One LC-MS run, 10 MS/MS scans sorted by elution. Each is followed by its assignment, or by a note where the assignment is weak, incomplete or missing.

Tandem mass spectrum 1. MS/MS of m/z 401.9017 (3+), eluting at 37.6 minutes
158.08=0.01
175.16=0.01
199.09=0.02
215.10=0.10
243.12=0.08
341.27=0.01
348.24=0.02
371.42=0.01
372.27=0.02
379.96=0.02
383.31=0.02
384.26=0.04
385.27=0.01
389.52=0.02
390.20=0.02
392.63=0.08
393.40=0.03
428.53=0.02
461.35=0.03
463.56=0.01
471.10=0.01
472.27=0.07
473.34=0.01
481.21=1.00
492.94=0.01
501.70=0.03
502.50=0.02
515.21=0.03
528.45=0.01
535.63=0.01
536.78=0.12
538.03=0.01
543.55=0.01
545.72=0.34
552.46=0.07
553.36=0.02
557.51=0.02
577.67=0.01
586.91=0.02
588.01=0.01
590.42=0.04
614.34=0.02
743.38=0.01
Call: LEGTNVELGK[+8.0142]K[+8.0142] 99%
Share of listed intensity explained: 75%
Stretches of unproven order: G3-N5, L8-K11
Marked peaks: [(215.10, "a2"), (243.12, "b2"), (383.31, "b4-H2O"), (461.35, "y4"), (472.27, "y9-H2O++"), (481.21, "y9++"), (515.21, "b5"), (536.78, "y10-H2O++"), (545.72, "y10++"), (590.42, "y5"), (614.34, "b6")]

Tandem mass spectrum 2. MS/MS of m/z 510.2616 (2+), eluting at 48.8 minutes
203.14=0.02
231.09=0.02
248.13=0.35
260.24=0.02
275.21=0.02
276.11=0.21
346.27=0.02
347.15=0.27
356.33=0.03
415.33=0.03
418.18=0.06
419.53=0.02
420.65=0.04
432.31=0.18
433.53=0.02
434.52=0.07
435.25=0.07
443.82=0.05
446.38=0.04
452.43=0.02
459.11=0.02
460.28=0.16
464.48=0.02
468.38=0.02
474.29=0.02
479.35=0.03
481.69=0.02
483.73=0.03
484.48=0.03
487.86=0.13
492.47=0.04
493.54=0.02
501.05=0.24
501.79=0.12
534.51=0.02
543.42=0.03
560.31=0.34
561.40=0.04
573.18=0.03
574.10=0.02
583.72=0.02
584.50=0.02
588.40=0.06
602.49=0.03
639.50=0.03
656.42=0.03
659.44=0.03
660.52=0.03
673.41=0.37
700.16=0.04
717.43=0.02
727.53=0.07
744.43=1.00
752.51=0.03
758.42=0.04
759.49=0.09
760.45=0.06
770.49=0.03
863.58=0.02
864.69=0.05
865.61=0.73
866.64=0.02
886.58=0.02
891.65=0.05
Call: [+57.0215]-AFAIKPSND 80%
Marked peaks: [(248.13, "y2 or a2"), (276.11, "b2"), (347.15, "b3"), (432.31, "y4"), (460.28, "b4"), (501.05, "p-H2O++"), (560.31, "y5"), (561.40, "y5 iso1"), (588.40, "b5"), (656.42, "y6-NH3"), (673.41, "y6"), (744.43, "y7"), (886.58, "b8")]

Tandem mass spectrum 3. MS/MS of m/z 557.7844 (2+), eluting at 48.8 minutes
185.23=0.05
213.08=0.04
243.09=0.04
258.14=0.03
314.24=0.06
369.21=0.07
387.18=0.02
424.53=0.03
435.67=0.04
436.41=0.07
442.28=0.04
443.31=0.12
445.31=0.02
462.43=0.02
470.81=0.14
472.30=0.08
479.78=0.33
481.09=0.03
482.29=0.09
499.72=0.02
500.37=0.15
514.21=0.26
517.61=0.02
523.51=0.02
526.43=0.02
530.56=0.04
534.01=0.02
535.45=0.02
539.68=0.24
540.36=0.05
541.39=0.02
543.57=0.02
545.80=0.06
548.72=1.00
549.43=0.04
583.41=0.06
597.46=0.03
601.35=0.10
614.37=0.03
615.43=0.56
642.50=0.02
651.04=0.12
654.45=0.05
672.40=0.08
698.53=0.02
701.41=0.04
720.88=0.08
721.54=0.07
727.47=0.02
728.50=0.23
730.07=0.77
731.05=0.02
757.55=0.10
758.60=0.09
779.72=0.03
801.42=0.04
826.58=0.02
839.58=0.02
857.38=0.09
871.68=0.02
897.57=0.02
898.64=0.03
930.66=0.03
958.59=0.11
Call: GVTELTAEER[+10.0083] 99%
Share of listed intensity explained: 59%
Stretches of unproven order: G1-V2
Marked peaks: [(185.23, "y1"), (258.14, "b3"), (314.24, "y2"), (369.21, "b4-H2O"), (443.31, "y3"), (470.81, "y8-H2O++"), (479.78, "y8++"), (482.29, "b5-H2O"), (500.37, "b5"), (514.21, "y4"), (548.72, "p-H2O++"), (583.41, "b6-H2O"), (597.46, "y5-H2O"), (601.35, "b6"), (615.43, "y5"), (654.45, "b7-H2O"), (672.40, "b7"), (728.50, "y6"), (801.42, "b8"), (839.58, "y7-H2O"), (857.38, "y7"), (930.66, "b9"), (958.59, "y8")]

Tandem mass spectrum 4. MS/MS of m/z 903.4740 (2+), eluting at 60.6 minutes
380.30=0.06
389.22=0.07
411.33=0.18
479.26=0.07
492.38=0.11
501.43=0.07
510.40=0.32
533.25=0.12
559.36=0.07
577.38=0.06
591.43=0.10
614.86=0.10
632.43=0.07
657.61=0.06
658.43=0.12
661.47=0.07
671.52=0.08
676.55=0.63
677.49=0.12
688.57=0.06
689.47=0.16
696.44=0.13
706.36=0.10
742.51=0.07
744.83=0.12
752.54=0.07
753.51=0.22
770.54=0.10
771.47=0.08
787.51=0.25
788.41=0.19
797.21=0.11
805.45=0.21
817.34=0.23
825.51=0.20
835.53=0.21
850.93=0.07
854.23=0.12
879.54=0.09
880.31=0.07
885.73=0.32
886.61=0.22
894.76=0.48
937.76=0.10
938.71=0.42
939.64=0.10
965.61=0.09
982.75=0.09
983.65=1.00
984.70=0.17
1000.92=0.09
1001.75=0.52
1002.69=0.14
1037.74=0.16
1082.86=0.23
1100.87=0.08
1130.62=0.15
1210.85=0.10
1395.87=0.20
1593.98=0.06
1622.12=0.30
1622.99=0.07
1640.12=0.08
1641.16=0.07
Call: VGGSNYQVPVEVR[+10.0083]PER[+10.0083] 99%
Share of listed intensity explained: 59%
Stretches of unproven order: P9-E11, P14-E15
Marked peaks: [(411.33, "y3"), (501.43, "y8++"), (559.36, "y4-H2O"), (577.38, "y4"), (614.86, "y10++"), (658.43, "y5-H2O"), (676.55, "y5"), (677.49, "y5 iso1"), (688.57, "b7-H2O"), (689.47, "b7-NH3"), (696.44, "y11++"), (706.36, "b7"), (753.51, "y12++"), (787.51, "b8-H2O or y6-H2O"), (797.21, "y13++"), (805.45, "b8 or y6"), (825.51, "y14++"), (854.23, "y15++"), (894.76, "p-H2O++"), (983.65, "b10-H2O"), (984.70, "b10-H2O iso1"), (1001.75, "y8"), (1002.69, "y8 iso1"), (1100.87, "y9"), (1130.62, "b11"), (1210.85, "y10-H2O"), (1395.87, "b13"), (1593.98, "a15"), (1622.12, "b15"), (1622.99, "b15 iso1")]

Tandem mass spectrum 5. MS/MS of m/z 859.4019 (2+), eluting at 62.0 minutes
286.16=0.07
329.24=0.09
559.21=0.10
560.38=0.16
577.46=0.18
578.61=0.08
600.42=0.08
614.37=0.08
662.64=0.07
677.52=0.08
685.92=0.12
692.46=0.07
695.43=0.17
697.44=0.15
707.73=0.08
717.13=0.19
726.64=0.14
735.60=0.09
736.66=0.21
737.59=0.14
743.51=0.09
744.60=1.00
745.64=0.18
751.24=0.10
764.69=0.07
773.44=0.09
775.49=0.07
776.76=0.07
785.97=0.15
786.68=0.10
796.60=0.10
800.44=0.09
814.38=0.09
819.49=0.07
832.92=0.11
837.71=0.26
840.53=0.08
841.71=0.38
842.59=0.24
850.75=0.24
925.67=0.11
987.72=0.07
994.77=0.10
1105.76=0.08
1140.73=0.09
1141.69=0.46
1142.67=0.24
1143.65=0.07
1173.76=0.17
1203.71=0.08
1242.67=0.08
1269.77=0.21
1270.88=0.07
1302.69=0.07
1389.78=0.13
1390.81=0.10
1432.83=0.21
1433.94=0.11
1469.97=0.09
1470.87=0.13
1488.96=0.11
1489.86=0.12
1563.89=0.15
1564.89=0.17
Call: TQVSEWER[+10.0083]DQYMK[+8.0142] 99%
Share of listed intensity explained: 41%
Stretches of unproven order: T1-Q2, E7-R8
Marked peaks: [(286.16, "y2"), (329.24, "b3"), (560.38, "y4-NH3"), (577.46, "y4"), (578.61, "y4 iso1"), (692.46, "y5"), (695.43, "y10++"), (717.13, "b11++"), (850.75, "p-H2O++"), (987.72, "y7"), (1141.69, "b9"), (1142.67, "b9 iso1"), (1173.76, "y8"), (1269.77, "b10"), (1270.88, "b10 iso1"), (1302.69, "y9"), (1389.78, "y10"), (1390.81, "y10 iso1"), (1432.83, "b11"), (1433.94, "b11 iso1"), (1470.87, "y11-H2O"), (1488.96, "y11"), (1489.86, "y11 iso1"), (1563.89, "b12"), (1564.89, "b12 iso1")]

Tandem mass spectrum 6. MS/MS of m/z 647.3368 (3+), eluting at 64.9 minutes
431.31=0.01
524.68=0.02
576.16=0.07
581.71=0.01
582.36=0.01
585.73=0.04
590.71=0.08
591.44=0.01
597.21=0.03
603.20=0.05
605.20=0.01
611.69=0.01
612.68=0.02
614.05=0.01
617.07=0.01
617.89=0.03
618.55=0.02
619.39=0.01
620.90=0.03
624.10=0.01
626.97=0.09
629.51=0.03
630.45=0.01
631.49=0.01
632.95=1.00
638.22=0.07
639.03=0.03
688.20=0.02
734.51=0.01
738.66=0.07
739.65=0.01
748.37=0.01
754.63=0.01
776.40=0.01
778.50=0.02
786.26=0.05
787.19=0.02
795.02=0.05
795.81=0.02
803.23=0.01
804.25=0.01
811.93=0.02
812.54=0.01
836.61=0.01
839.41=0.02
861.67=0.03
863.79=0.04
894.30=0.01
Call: [+26.0157]-TSHITIVVSDGKEEAKEA 80%
Marked peaks: [(632.95, "b12++"), (738.66, "y14++"), (795.02, "y15++")]

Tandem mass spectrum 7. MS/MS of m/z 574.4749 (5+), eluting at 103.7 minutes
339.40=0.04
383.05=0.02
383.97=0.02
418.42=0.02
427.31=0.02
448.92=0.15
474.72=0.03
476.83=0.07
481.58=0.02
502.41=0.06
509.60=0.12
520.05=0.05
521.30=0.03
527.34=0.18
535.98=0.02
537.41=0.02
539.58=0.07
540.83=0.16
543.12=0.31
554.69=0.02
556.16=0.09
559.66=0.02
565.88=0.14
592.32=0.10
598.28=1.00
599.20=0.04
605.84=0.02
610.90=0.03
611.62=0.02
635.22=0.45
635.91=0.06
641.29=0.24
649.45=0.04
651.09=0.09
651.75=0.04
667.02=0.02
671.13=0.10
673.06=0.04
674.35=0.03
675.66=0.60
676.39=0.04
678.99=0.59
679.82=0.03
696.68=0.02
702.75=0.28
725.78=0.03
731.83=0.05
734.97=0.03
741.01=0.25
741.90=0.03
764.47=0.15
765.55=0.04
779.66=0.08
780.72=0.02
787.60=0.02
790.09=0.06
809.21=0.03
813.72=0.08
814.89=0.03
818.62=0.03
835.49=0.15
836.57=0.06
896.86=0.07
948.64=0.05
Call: [+57.0215]-LPYAFDALEPHFDKETMEIHHDR 70%
Marked peaks: [(427.31, "y3"), (502.41, "b4"), (565.88, "y13+++"), (598.28, "y14+++"), (641.29, "y15+++"), (649.45, "b5"), (678.99, "y16+++"), (702.75, "y17+++"), (741.01, "y18+++"), (764.47, "b6"), (765.55, "b6 iso1"), (779.66, "y12++"), (813.72, "y20+++"), (835.49, "b7"), (836.57, "b7 iso1")]

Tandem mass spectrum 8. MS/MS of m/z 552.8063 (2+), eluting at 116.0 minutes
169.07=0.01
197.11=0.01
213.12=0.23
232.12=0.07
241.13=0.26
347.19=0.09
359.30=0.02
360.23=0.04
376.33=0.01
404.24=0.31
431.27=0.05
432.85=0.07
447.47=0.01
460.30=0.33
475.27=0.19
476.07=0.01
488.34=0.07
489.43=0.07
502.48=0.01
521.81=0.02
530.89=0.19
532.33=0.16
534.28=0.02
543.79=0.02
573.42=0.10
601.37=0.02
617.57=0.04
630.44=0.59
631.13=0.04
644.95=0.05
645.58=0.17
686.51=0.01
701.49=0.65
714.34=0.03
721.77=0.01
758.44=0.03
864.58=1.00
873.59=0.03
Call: [+26.0157]-TLYAGIIDGR 85%
Share of listed intensity explained: 86%
Stretches of unproven order: G9-R10
Marked peaks: [(213.12, "a2"), (232.12, "y2"), (241.13, "b2"), (347.19, "y3"), (404.24, "b3"), (432.85, "y8++"), (460.30, "y4"), (475.27, "b4"), (476.07, "b4 iso1"), (489.43, "y9++"), (532.33, "b5"), (573.42, "y5"), (630.44, "y6"), (645.58, "b6"), (701.49, "y7"), (758.44, "b7"), (864.58, "y8"), (873.59, "b8")]

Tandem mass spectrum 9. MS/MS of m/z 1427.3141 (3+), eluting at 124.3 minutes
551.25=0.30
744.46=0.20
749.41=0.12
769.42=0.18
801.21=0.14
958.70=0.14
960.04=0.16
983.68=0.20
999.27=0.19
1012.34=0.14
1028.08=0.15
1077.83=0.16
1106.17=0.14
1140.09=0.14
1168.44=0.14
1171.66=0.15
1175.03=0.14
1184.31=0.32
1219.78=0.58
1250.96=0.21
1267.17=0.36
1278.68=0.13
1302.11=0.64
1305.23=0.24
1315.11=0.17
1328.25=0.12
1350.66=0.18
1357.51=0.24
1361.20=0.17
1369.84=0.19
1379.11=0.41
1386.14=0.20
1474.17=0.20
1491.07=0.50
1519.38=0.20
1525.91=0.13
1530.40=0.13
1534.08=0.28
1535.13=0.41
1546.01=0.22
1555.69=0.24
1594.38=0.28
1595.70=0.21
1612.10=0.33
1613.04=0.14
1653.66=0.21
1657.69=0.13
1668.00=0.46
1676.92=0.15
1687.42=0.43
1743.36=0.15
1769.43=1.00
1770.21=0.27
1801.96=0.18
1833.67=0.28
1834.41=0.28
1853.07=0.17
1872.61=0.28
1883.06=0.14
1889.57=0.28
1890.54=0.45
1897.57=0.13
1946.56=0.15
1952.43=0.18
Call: MADAILEGQQGVSDEEVAAEQNIDLDEKEKSEETEATEE 25%; MADAILEGQQGVSNEEVAAEQN[+0.9840]IDLDEKEKSEETEATEE 15%; MADAILEGQQGVSNEEVAAEQNIDLDEKEKSEETEATEE with an M+1 precursor 10%; FDDVEFDEEQDAVHEDRHIFYLSNIENNVREYHR 5%
Marked peaks under the best match: [(744.46, "b7"), (801.21, "b8"), (1305.23, "b25-H2O++"), (1491.07, "y26++"), (1534.08, "y27++"), (1555.69, "b29-H2O++"), (1612.10, "y29++"), (1653.66, "y14"), (1833.67, "y33++"), (1946.56, "y35++")]

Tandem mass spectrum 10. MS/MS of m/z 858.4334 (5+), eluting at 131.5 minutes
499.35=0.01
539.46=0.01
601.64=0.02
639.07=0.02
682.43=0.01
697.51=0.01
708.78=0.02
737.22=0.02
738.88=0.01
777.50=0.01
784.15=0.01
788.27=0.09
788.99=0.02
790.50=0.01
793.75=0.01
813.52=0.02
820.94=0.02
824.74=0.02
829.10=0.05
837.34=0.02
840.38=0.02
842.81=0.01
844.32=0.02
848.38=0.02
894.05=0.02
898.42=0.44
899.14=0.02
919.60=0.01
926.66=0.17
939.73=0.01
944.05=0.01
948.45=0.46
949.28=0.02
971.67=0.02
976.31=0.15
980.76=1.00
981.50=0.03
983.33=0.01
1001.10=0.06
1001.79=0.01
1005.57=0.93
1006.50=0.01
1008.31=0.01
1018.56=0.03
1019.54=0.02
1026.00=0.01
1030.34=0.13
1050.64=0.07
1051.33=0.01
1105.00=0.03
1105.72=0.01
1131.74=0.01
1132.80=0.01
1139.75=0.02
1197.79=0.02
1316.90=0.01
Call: GNVVESIYNYPTHQTFFSSSDKLSIGDVPFIVEESKPR with an M+1 precursor 90%
Share of listed intensity explained: 15%
Stretches of unproven order: G1-N9, Y10-I25, G26-R38
Marked peaks: [(737.22, "y13++"), (948.45, "a9"), (976.31, "b9")]

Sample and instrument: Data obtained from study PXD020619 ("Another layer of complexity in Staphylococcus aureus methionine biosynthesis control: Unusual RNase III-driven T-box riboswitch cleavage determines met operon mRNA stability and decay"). The sample under study is from Staphylococcus aureus subsp. aureus str. Newman. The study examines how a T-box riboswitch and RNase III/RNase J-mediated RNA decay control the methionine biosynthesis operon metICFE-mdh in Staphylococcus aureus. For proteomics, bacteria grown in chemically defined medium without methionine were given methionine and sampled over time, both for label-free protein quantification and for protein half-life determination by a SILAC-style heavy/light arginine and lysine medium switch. Digestion was done with trypsin. Fragmentation: CID. Expect fragment mass errors of up to 0.5 m/z.